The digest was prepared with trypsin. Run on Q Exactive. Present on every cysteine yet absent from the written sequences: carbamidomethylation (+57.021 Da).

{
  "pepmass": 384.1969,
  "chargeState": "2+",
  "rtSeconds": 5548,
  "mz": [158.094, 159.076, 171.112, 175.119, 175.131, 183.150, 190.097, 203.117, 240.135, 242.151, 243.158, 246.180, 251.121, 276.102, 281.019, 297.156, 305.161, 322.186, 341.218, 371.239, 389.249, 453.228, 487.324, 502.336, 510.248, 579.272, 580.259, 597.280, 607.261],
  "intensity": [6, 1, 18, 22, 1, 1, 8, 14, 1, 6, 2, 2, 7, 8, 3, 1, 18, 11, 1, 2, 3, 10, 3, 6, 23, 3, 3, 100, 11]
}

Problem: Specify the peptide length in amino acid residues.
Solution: 7 residues.

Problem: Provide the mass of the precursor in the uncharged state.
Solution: Neutral mass: 766.379 Da; formula: (m/z − 1.00728) × 2.

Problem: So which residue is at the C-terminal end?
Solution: R, that is, arginine.

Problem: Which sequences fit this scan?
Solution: GLSGMFR, 0.99

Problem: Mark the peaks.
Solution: y5 597.280 | y4 510.248 | y1 175.119 | b2 171.112 | y2-NH3 305.161 | y2 322.186 | y3 453.228 | int SGM 276.102 | y1-NH3 158.094 | y5-H2O 579.272 | y5-NH3 580.259 | b4-H2O 297.156 | b3-H2O 240.135

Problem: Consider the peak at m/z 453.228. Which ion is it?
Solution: m/z 453.228 represents y3, namely the last 3 residues (MFR), charge 1+.